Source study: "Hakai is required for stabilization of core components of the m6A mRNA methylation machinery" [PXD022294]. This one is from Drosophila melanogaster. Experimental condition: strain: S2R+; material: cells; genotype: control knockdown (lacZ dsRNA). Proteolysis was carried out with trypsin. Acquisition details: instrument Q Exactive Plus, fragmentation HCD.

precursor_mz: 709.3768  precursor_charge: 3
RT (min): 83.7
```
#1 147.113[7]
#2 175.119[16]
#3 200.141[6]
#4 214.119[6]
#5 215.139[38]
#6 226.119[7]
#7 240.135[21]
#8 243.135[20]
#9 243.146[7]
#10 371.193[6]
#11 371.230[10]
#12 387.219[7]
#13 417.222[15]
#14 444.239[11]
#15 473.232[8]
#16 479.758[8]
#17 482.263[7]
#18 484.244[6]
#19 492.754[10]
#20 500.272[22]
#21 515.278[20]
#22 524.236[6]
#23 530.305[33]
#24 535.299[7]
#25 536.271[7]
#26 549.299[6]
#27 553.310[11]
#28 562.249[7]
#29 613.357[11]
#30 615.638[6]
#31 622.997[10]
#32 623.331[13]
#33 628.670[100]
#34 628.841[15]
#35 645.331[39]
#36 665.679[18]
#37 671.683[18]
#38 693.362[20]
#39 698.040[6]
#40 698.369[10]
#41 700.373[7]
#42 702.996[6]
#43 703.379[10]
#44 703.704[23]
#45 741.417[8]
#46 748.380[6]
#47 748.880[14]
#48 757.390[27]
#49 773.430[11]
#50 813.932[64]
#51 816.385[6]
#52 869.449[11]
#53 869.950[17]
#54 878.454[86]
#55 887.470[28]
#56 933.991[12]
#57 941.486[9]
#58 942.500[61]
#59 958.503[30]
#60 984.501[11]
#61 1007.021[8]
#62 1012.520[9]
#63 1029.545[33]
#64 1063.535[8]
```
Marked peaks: 175.119 [y1] | 215.139 [a2] | 243.135 [b2] | 243.146 [internal NK] | 371.193 [internal ELQ] | 371.230 [b3] | 387.219 [y6²⁺] | 417.222 [y3] | 444.239 [y7²⁺] | 479.758 [y8²⁺] | 482.263 [b4-H2O] | 484.244 [b8-NH3²⁺] | 492.754 [b8²⁺] | 500.272 [b4] | 515.278 [y9²⁺] | 530.305 [y4] | 549.299 [b9²⁺] | 613.357 [b5] | 628.670 [y16³⁺] | 628.841 [y11²⁺] | 645.331 [y5] | 671.683 [y17³⁺] | 693.362 [y12²⁺] | 703.379 [prec-H2O³⁺] | 703.704 [prec-NH3³⁺] | 741.417 [b6] | 748.380 [y13-H2O²⁺] | 748.880 [y13-NH3²⁺] | 757.390 [y13²⁺] | 773.430 [y6] | 813.932 [y14²⁺] | 878.454 [y15²⁺] | 887.470 [y7] | 933.991 [y16-NH3²⁺] | 941.486 [y8-NH3] | 942.500 [y16²⁺] | 958.503 [y8] | 984.501 [b8] | 1007.021 [y17²⁺] | 1012.520 [y9-NH3] | 1029.545 [y9]
Peptide call: LEKELQENIAANKDINQR
Probability correct: 99%
Calculated mass: 2125.1127 Da; Backbone bonds with an ion: 16 of 17; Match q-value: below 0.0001; Source protein: Nucleoprotein TPR (Mgtor, A1Z8P9); Protein positions: 1587-1604; Taxon: Drosophila melanogaster; Observed mass: 2125.109 Da; Order not fixed by the main ion series: N16-Q17